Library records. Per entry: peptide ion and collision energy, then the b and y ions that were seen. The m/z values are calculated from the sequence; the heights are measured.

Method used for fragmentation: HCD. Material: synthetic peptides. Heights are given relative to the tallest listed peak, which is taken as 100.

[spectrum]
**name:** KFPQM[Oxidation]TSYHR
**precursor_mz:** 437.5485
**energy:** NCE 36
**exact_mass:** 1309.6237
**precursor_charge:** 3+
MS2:
156.593 [9] [y2(2+)], 175.119 [100] [y1], 238.124 [3] [y3(2+)], 251.145 [7] [b4(2+)],
276.171 [19] [b2], 281.640 [3] [y4(2+)], 312.178 [46] [y2], 332.164 [2] [y5(2+)],
373.223 [3] [b3], 469.711 [3] [y7(2+)], 475.241 [56] [y3], 501.282 [22] [b4],
518.237 [17] [y8(2+)], 562.273 [81] [y4], 648.317 [2] [b5], 663.321 [75] [y5],
810.356 [18] [y6], 938.415 [10] [y7]

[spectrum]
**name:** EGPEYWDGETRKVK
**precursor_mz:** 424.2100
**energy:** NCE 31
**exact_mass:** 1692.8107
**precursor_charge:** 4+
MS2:
147.113 [38] [y1], 187.071 [3] [b2], 211.147 [3] [y5(3+)], 246.181 [4] [y2],
284.124 [5] [b3], 316.216 [8] [y5(2+)], 380.737 [4] [y6(2+)], 409.248 [51] [y7(2+)],
413.167 [9] [b4], 466.762 [100] [y8(2+)], 559.801 [31] [y9(2+)], 576.230 [6] [b5],
631.425 [7] [y5], 817.489 [4] [y7], 932.516 [2] [y8]

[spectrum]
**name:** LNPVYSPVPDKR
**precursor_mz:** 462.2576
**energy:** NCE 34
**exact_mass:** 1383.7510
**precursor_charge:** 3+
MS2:
175.119 [64] [y1], 228.134 [39] [b2], 258.150 [33] [y4(2+)], 303.214 [100] [y2],
356.211 [19] [y6(2+)], 399.727 [10] [y7(2+)], 481.259 [17] [y8(2+)], 515.294 [85] [y4],
579.319 [21] [y10(2+)], 711.415 [48] [y6], 798.447 [30] [y7], 961.510 [47] [y8],
1060.579 [7] [y9]

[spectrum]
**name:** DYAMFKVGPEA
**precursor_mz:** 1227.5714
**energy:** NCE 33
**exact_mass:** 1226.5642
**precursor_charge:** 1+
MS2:
279.098 [21] [b2], 316.150 [7] [y3], 350.135 [100] [b3], 373.172 [6] [y4],
472.240 [4] [y5], 481.175 [34] [b4], 600.335 [16] [y6], 628.244 [16] [b5],
747.404 [5] [y7], 756.339 [3] [b6], 855.407 [37] [b7], 878.444 [2] [y8],
912.428 [12] [b8], 949.481 [1] [y9], 1112.544 [1] [y10]

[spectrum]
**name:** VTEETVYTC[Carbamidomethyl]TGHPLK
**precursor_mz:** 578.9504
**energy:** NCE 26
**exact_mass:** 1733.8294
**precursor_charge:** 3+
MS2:
147.113 [12] [y1], 201.123 [53] [b2], 260.197 [3] [y2], 330.166 [5] [b3],
357.250 [32] [y3], 406.708 [3] [y7(2+)], 457.232 [10] [y8(2+)], 459.209 [8] [b4],
494.309 [5] [y4], 538.763 [28] [y9(2+)], 551.330 [10] [y5], 560.256 [9] [b5],
588.298 [12] [y10(2+)], 638.821 [35] [y11(2+)], 652.378 [16] [y6], 659.325 [5] [b6],
703.343 [42] [y12(2+)], 767.864 [89] [y13(2+)], 812.408 [26] [y7], 818.388 [100] [y14(2+)],
913.456 [42] [y8], 1076.519 [49] [y9], 1175.588 [8] [y10], 1276.635 [6] [y11]

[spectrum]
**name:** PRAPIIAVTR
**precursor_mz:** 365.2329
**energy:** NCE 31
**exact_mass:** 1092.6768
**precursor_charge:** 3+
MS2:
163.103 [4] [b3(2+)], 175.119 [17] [y1], 188.121 [1] [y3(2+)], 211.629 [7] [b4(2+)],
223.640 [1] [y4(2+)], 268.171 [2] [b5(2+)], 276.167 [18] [y2], 280.182 [1] [y5(2+)],
324.713 [1] [b6(2+)], 325.198 [23] [b3], 375.235 [35] [y3], 422.251 [6] [b4],
446.272 [100] [y4], 498.819 [1] [y9(2+)], 535.335 [89] [b5], 559.356 [34] [y5],
648.419 [11] [b6], 672.440 [1] [y6], 719.456 [3] [b7]

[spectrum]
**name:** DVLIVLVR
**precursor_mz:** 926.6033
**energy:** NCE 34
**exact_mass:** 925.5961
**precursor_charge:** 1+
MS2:
175.119 [100] [y1], 215.103 [24] [b2], 274.187 [6] [y2], 328.187 [81] [b3],
387.271 [8] [y3], 441.271 [73] [b4], 486.340 [5] [y4], 540.339 [48] [b5],
653.423 [12] [b6], 752.492 [6] [b7], 811.576 [57] [y7]

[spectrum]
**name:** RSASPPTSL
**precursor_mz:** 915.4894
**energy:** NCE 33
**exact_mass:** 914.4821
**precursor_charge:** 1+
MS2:
244.140 [4] [b2], 315.178 [6] [b3], 402.210 [30] [b4], 417.234 [10] [y4],
514.287 [100] [y5], 601.319 [6] [y6], 784.395 [18] [b8]

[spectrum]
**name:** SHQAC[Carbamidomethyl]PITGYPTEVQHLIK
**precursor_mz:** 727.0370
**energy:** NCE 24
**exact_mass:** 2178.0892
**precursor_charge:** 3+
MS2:
147.113 [10] [y1], 225.098 [29] [b2], 260.197 [4] [y2], 341.142 [8] [b6(2+)],
353.157 [10] [b3], 373.281 [3] [y3], 397.684 [7] [b7(2+)], 424.194 [6] [b4],
448.208 [14] [b8(2+)], 476.719 [17] [b9(2+)], 484.282 [1] [y8(2+)], 510.340 [5] [y4],
532.809 [97] [y9(2+)], 558.251 [15] [b10(2+)], 584.225 [25] [b5], 606.777 [1] [b11(2+)],
614.340 [11] [y10(2+)], 638.398 [5] [y5], 642.851 [8] [y11(2+)], 693.375 [10] [y12(2+)],
721.822 [2] [b13(2+)], 737.467 [8] [y6], 794.361 [15] [b7], 798.443 [13] [y14(2+)],
866.509 [9] [y7], 878.459 [7] [y15(2+)], 895.409 [6] [b8], 903.915 [2] [b16(2+)],
913.977 [8] [y16(2+)], 952.431 [39] [b9], 960.457 [5] [b17(2+)], 967.557 [12] [y8],
978.006 [15] [y17(2+)], 1016.999 [5] [b18(2+)], 1064.610 [100] [y9], 1115.494 [36] [b10],
1227.673 [3] [y10], 1284.695 [8] [y11], 1385.742 [9] [y12]